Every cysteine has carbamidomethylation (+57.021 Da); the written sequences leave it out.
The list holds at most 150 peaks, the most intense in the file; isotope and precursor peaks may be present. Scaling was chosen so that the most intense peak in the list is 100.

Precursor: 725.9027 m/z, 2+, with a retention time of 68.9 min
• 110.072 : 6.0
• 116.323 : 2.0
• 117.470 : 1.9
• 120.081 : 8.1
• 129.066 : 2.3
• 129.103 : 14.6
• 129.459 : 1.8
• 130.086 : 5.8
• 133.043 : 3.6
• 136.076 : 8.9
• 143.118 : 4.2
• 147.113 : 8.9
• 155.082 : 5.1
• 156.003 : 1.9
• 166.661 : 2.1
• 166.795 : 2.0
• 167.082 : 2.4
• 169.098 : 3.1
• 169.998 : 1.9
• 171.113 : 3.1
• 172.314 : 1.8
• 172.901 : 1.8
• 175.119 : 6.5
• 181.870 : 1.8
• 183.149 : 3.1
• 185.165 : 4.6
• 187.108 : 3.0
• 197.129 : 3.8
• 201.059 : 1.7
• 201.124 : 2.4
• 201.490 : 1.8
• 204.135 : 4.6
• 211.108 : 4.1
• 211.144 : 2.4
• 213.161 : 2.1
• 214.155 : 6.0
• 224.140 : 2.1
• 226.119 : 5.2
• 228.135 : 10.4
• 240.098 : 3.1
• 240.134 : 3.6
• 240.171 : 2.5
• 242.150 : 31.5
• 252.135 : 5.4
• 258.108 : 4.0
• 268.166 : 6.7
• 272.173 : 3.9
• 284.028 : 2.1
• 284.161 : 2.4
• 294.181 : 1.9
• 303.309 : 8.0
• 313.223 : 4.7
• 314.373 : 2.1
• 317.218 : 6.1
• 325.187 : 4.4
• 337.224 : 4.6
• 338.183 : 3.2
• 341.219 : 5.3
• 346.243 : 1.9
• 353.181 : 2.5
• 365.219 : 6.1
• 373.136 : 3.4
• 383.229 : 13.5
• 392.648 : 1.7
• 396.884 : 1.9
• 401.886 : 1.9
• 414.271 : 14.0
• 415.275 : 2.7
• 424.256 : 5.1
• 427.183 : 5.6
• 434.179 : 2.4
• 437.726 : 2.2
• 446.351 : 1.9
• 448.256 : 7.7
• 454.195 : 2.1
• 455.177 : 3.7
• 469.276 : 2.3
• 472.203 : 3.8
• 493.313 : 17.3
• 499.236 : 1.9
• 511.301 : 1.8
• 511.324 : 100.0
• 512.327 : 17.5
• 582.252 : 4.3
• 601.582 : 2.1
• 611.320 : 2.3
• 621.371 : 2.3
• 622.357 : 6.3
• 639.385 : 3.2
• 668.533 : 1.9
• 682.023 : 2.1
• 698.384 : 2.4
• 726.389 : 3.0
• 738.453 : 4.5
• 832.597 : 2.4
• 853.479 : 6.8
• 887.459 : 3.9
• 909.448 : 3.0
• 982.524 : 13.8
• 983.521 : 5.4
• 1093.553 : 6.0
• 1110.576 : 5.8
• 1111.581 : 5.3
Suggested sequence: AGIVQEDVQPPGLK
Probability: 0.99
Mods: none | Theoretical neutral mass: 1449.7827 Da | Backbone bonds with an ion: 11 of 13 | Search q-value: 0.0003 | Protein match: Small integral membrane protein 20 (Smim20, D3Z7Q2) | Position in protein: 47-60 | Taxon: Mus musculus | Precursor neutral mass: 1449.791 Da | Residues whose order the peaks leave open: A1-G2, G12-L13
Fragment annotation: 129.07 [b2] | 129.10 [y1-H2O] | 130.09 [y1-NH3] | 143.12 [int. GI-CO] | 147.11 [y1] | 155.08 [int. PG] | 171.11 [int. GI] | 185.17 [int. IV-CO] | 213.16 [int. IV] | 214.16 [a3] | 224.14 [b3-H2O] | 226.12 [int. QP] | 228.14 [int. VQ] | 240.10 [int. QE-H2O] | 242.15 [b3] | 252.14 [int. PPG] | 258.11 [int. QE] | 268.17 [int. PGL] | 313.22 [a4] | 317.22 [y3] | 325.19 [int. VQP] | 341.22 [b4] | 365.22 [int. PPGL] | 373.14 [int. QED] | 414.27 [y4] | 415.28 [y4 isotope] | 469.28 [b5] | 472.20 [int. VQED] | 511.32 [y5] | 512.33 [y5 isotope] | 622.36 [y6-NH3] | 639.39 [y6] | 738.45 [y7] | 853.48 [y8] | 982.52 [y9] | 983.52 [y9 isotope] | 1093.55 [y10-NH3] | 1110.58 [y10] | 1111.58 [y10 isotope]

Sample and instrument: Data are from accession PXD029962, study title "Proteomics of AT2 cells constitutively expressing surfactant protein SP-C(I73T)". Taxonomy: Mus musculus. Sample conditions: strain: C57BL/6J; material: isolated lung alveolar type 2 cells; genotype: Sftpc I73T knock-in (I73T/CreERT). Proteolytic enzyme: trypsin. Which instrument and fragmentation? Q Exactive HF and HCD.